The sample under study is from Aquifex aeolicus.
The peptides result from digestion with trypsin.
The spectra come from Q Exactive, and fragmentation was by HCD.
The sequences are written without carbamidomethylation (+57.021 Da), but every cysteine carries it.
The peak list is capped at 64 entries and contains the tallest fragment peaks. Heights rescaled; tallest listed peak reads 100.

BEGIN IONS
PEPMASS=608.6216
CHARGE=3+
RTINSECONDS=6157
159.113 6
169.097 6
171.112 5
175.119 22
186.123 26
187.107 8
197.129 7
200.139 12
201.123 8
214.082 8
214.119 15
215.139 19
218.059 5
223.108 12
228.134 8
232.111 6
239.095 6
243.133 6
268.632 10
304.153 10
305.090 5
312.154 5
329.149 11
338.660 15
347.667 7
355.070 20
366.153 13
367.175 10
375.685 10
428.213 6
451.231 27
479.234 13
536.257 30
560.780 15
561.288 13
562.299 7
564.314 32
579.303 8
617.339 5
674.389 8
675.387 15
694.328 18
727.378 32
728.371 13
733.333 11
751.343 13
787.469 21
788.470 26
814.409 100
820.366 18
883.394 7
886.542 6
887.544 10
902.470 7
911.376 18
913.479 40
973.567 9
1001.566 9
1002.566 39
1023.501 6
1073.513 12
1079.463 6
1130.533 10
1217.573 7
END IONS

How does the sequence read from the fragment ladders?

The precursor at m/z 608.6216, charge 3+, has a neutral mass of 1822.843 Da.

In the y series, reading runs from the C-terminus and begins at water plus a proton (19.018):
y1 175.119: +156.101 = R
y3 451.231: +276.112 = perhaps E + F (order unknown)
y4 564.314: +113.083 = L/I
y5 727.378: +163.064 = Y
y6 814.409: +87.031 = S
y7 913.479: +99.070 = V
y8 1073.513: +160.034 = C(+57.02)
y9 1130.533: +57.020 = G
y10 1217.573: +87.040 = S
Final y -> MH+: 606.28 = an unresolved gap

b series, read from the N-terminus, beginning at a proton (1.007):
b 366.153: +365.146 = an unresolved gap
b 479.234: +113.081 = L/I
b 536.257: +57.023 = G
b 694.328: +158.071 = perhaps A + S, or G + T (order unknown)
b 751.343: +57.015 = G
b 911.376: +160.033 = C(+57.02)

Across the two ladders, b 536.257 to the complement of y 1217.573: 71.03 = A

Putting the steps together: [gap 365.146]LGASGCVSYL[gap 276.112]R. This is not a full sequence. I and L are not distinguished.

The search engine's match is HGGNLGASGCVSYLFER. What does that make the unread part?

Gap 365.146 -> HGGN (365.145)
Gap 276.112 -> FE (276.111)
Peptide mass: 1822.842 Da (calculated).

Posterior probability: 99%
Interpreted peaks:
175.12,y1
451.23,y3
564.31,y4
727.38,y5
814.41,y6
913.48,y7
1073.51,y8
1130.53,y9
1217.57,y10
366.15,b4
479.23,b5
536.26,b6
268.63,b6(2+)
304.15,b7(2+)
694.33,b8
347.67,b8(2+)
751.34,b9
911.38,b10
338.66,b8-H2O(2+)
733.33,b9-H2O
367.18,b9-H2O(2+)
1079.46,b12-H2O
159.11,int(VS-CO)
169.10,int(VS-H2O)
171.11,int(LG)
187.11,int(VS)
200.14,int(NL-CO)
218.06,int(GC)
228.13,int(NL)
305.09,int(SGC)
Apparently also in the isolation window: NVDVILVTADR/2 at m/z 607.84, with b2 214.12, b4 428.21, y6 674.39, y7 787.47, y8 886.54, y9 1001.57